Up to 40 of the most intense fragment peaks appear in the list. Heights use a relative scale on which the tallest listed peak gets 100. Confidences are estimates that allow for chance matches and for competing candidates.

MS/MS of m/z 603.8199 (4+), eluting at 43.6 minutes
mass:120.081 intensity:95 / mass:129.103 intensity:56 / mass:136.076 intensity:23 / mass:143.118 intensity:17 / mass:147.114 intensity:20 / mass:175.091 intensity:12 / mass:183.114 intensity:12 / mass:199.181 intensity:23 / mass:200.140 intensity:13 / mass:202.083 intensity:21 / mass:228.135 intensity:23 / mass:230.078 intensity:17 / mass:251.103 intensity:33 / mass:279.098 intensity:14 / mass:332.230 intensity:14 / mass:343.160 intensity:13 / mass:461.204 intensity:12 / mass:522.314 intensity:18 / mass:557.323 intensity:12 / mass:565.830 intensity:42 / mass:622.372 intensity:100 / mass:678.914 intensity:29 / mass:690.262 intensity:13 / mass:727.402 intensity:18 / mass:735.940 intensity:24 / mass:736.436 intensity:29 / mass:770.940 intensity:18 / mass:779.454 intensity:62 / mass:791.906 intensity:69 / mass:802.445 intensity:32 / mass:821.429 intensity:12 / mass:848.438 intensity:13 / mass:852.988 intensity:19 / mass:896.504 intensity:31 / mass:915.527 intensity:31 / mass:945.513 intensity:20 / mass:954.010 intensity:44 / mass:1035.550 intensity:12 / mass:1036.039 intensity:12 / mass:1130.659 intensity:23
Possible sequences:
- INDYDSFSNILSKLENNLGKK: firm, 99%
Modifications: none | Molecular formula: C106H170N28O36 | Backbone bonds with an ion: 15 of 20 | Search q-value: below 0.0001 | Taxon: Methanococcus maripaludis | Order not shown by the fragments: I1-N2, E15-L18, G19-K20
Ion assignments: 120.081 [imm(F)] | 129.103 [y1-H2O] | 136.076 [imm(Y)] | 147.114 [y1] | 200.140 [a2] | 202.083 [int SN] | 228.135 [b2] | 230.078 [int ND] | 251.103 [int DY-CO] | 279.098 [int DY] | 332.230 [y3] | 343.160 [b3] | 522.314 [y9++] | 557.323 [y10-NH3++] | 565.830 [y10++] | 622.372 [y11++] | 678.914 [y12++] | 735.940 [y13++] | 736.436 [y13++ M+1] | 770.940 [y14-NH3++] | 779.454 [y14++] | 802.445 [y7] | 852.988 [y15++] | 896.504 [y16++] | 915.527 [y8] | 945.513 [y17-NH3++] | 954.010 [y17++] | 1035.550 [y18++] | 1130.659 [y10]

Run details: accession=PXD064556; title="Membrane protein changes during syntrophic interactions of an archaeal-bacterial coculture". The study covers Nitratidesulfovibrio vulgaris str. Hildenborough and Methanococcus maripaludis S2. Experimental condition: treatment: monoculture; material: whole cells; medium: CCMA medium, anaerobic, 37 °C; time: stationary phase. Protease: trypsin. Acquired on Orbitrap Exploris 480 with HCD.